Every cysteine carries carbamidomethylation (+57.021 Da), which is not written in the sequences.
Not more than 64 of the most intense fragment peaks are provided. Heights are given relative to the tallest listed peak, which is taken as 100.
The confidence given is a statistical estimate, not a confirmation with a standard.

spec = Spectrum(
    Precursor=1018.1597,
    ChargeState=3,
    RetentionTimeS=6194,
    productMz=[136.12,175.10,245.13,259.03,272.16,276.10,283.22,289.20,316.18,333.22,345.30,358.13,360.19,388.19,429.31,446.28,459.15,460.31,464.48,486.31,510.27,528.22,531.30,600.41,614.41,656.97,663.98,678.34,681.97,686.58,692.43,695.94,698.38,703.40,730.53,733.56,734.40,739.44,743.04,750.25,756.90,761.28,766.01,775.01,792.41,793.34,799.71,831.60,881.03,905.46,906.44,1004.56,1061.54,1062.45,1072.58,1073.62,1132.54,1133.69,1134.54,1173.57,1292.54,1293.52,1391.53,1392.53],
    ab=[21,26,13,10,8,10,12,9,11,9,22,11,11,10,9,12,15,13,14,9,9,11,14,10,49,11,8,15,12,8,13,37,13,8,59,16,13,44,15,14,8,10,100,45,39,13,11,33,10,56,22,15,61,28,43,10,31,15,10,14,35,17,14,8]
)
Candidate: M[+15.9949]PALM[+15.9949]AGHSLGEYSALVCAGVINFADAVR, 0.99
PTMs: oxidation on M1 and oxidation on M5 | Precursor mass error: -1.4 ppm | Explained intensity: 66% | Bond coverage: 18 of 28 | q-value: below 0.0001
Fragment ions:
175.10 → y1
345.30 → y3
531.30 → y5
678.34 → y6
792.41 → y7
905.46 → y8
1004.56 → y9
1061.54 → y10
1132.54 → y11
1292.54 → y12
245.13 → b2
316.18 → b3
429.31 → b4
614.41 → b12++
695.94 → b13++
739.44 → b14++
775.01 → b15++
831.60 → b16++
881.03 → b17++
730.53 → b14-H2O++
766.01 → b15-H2O++
136.12 → Imm-Y
793.34 → y7 M+1
906.44 → y8 M+1
1062.45 → y10 M+1
1133.69 → y11 M+1
1293.52 → y12 M+1

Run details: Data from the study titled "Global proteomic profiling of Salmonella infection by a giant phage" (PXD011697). The sample was sourced from Salmonella phage SPN3US. Conditions of this sample: material: cells; medium: M9CA medium with glucose. The digest was prepared with trypsin. The instrument used was Orbitrap Fusion Lumos. MS2 resolution: low (0.5 m/z tolerance).